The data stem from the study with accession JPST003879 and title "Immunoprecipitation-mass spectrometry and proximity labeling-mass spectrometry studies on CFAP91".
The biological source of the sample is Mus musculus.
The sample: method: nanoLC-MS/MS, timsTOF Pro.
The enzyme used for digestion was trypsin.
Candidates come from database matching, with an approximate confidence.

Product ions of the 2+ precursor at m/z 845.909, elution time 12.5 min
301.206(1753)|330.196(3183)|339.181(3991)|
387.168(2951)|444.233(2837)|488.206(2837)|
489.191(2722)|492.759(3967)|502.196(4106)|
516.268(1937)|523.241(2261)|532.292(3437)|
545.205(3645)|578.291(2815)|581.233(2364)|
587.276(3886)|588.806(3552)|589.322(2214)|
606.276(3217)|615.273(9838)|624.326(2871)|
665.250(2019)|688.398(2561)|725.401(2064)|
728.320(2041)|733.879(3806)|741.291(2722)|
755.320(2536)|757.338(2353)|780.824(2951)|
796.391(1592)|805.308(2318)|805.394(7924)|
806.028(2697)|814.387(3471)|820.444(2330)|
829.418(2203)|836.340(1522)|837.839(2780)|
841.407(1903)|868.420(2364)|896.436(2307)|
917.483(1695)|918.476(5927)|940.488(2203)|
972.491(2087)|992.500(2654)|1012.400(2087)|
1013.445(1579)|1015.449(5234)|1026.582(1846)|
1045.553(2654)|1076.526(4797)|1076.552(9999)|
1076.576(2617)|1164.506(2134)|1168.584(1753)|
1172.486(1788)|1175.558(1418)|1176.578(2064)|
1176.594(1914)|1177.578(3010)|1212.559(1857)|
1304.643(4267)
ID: [Carbamidomethyl]-VDDDLGTIESLEEAK, speculative, 20% / VD[Carbamidomethyl]DDLGTIESLEEAK, speculative, 5% / VDD[Carbamidomethyl]DLGTIESLEEAK, speculative, 5%
Neutral mass: 1689.803 Da
Peak assignments under the best match: 589.322 y5, 615.273 b5, 755.320 b7-H2O, 805.394 y7, 868.420 b8-H2O, 918.476 y8, 1015.449 b9, 1076.552 y10, 1304.643 y12